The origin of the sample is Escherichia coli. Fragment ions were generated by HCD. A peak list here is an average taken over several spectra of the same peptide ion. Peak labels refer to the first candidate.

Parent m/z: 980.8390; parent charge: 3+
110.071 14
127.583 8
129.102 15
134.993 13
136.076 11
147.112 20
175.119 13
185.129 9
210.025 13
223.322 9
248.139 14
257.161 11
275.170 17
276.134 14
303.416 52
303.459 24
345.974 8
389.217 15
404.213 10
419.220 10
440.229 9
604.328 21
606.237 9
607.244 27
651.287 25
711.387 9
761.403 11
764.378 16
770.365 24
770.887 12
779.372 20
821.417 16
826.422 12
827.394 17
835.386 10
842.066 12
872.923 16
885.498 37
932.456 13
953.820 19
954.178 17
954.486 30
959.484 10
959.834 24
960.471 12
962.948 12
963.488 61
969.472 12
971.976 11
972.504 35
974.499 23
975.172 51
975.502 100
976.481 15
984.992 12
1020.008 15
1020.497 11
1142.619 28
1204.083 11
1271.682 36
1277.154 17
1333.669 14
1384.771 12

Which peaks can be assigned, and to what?
147.112: y1; 275.170: y2; 404.213: y3; 604.328: y5; 885.498: y8; 1142.619: y11; 1271.682: y12; 1384.771: y13; 761.403: y14(2+); 974.499: y18(2+); 276.134: b2; 389.217: b3; 984.992: b17(2+); 1333.669: b24(2+); 129.102: y1-H2O; 257.161: y2-H2O; 975.502: b8-H2O; 976.481: b8-NH3; 770.365: b13-NH3(2+); 826.422: b14-H2O(2+); 1204.083: b22-NH3(2+); 248.139: a2; 975.172: precursor-NH3(3+); 185.129: internal-AI; 110.071: imm(H)

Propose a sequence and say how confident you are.
QFLSLM(ox)EKPDVDHIEGLSPAISIEQK
Confidence: confident, 99%

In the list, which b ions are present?
b2, b3, b17 and b24.

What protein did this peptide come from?
UvrABC system protein A (uvrA, P0A698), residues 63 to 88.